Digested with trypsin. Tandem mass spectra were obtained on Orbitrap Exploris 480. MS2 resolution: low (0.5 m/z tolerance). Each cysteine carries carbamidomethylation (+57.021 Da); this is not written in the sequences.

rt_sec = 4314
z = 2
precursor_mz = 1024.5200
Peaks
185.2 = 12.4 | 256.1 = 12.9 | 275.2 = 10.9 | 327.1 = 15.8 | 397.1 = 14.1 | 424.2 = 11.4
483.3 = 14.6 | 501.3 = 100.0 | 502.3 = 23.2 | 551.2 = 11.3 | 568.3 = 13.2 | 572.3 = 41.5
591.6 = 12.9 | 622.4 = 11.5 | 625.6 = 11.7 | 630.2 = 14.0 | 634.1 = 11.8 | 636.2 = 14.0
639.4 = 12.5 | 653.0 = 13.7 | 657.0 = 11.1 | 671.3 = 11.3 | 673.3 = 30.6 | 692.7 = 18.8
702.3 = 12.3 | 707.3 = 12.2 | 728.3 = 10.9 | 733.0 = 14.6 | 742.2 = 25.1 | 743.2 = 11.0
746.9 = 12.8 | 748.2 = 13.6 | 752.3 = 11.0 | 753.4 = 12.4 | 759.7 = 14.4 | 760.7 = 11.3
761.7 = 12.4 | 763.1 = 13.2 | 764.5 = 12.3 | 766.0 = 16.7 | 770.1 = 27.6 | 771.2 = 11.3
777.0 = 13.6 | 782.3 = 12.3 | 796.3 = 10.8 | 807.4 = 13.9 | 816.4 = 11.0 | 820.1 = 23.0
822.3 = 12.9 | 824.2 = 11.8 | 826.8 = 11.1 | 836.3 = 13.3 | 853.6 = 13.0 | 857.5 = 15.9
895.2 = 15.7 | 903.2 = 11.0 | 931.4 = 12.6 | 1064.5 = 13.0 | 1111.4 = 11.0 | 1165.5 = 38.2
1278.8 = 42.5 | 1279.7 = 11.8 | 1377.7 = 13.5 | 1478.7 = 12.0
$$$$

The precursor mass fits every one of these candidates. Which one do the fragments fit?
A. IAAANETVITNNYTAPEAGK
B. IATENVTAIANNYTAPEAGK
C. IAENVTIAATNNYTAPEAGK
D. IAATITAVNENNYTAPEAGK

A fits best. Count the b and y ions that match: 16 for A, 9 for B, 9 for C and 8 for D.

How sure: 99%
Peak labels: y5 (501.3), y12 (1278.8), y6 (572.3), y11 (1165.5), y7 (673.3), b8 (770.1), y5 isotope (502.3), b4 (327.1), y5-H2O (483.3), y13 (1377.7), y8 (836.3), y10 (1064.5), b3 (256.1), b8-NH3 (753.4), b2 (185.2), y14 (1478.7), y12 isotope (1279.7), b5-NH3 (424.2), b7 (671.3), b8 isotope (771.2), b8-H2O (752.3), y3 (275.2)